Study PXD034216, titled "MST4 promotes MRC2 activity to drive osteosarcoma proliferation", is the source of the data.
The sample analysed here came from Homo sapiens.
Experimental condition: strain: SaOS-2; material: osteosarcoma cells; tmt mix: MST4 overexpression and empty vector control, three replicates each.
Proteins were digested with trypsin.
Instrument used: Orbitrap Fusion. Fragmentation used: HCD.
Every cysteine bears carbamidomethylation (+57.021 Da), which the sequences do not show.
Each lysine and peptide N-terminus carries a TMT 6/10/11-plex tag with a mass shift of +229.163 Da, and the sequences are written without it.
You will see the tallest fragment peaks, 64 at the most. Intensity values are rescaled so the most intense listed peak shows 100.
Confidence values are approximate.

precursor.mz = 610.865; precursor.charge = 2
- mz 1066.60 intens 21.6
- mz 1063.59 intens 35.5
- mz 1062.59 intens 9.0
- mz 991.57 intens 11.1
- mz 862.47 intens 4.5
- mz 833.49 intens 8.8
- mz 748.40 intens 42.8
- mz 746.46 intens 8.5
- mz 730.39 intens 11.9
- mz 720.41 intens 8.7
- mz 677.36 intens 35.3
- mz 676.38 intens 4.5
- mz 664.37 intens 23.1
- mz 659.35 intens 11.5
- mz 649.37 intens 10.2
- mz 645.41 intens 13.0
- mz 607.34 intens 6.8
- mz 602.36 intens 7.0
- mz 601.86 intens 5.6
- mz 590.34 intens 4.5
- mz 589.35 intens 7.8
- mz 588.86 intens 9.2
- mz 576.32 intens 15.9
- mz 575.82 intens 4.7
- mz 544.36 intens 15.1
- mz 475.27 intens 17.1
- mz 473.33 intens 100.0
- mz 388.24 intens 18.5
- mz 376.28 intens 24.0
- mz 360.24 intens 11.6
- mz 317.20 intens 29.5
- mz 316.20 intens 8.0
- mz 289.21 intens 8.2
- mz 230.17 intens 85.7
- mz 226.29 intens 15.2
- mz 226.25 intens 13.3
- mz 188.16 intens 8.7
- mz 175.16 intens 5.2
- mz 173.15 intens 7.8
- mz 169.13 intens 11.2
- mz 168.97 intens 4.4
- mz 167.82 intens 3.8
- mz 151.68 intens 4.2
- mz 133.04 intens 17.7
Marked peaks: 473.33 [y2]; 230.17 [whole tag]; 748.40 [b6]; 677.36 [b5]; 317.20 [b1]; 376.28 [y1]; 388.24 [b2]; 475.27 [b3]; 576.32 [b4]; 544.36 [y3]; 645.41 [y4]; 730.39 [b6-H2O]; 360.24 [a2]; 659.35 [b5-H2O]; 649.37 [a5]; 833.49 [y6]; 720.41 [a6]; 746.46 [y5]; 289.21 [a1]; 602.36 [prec-H2O++ isotope]; 601.86 [prec-H2O++]
Proposed peptides:
  SASTTAPK - 0.99
Mods: only the fixed ones
Formula: C47[13C]8H95N11[15N]2O17
Calculated mass: 1219.7178 Da
Explained intensity: 67%
Backbone bonds with an ion: 7 of 7
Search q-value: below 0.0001
Source protein: WD repeat-containing protein 11 (WDR11, Q9BZH6)
Location: 944-951
Order taken from the database: none